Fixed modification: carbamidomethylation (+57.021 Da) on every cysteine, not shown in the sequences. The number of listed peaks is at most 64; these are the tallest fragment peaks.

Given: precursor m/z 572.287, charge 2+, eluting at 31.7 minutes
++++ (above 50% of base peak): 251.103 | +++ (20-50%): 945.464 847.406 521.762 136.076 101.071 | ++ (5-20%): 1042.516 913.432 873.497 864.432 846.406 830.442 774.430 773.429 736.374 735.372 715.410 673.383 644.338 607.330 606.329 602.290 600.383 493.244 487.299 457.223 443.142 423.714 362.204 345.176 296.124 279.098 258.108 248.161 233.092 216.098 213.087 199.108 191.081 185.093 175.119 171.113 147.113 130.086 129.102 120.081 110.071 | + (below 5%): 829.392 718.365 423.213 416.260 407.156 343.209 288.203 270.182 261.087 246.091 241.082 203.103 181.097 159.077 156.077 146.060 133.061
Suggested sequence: TPDDDLAQLR
Chance of being right: 99%
Runners-up: none
Modified residues: none
Calculated mass: 1142.5568 Da
Explained intensity: 29%
Stretches of unproven order: none
Assignments: imm Q (101.07), a2 (171.11), y1 (175.12), b2-H2O (181.10), b2 (199.11), y2 (288.20), b3-H2O (296.12), y3 (416.26), int. PDDD (443.14), y4 (487.30), y9(2+) (521.76), y5 (600.38), y6 (715.41), y7 (830.44), y8 (945.46), y9 (1042.52)
Likely interfering peptide: DYQELMNTK [z=2] - y1 (147.11), y2 (248.16), b2 (279.10), y3 (362.20), b3 (407.16), y4 (493.24), y5 (606.33), y6 (735.37)

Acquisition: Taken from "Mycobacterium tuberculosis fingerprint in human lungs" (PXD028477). The study covers Homo sapiens and Mycobacterium tuberculosis H37Rv. Recorded for this sample: material: exhaled breath condensate; extract: total protein, trypsin digest. Cleaved with trypsin. Data acquired on Q Exactive HF-X.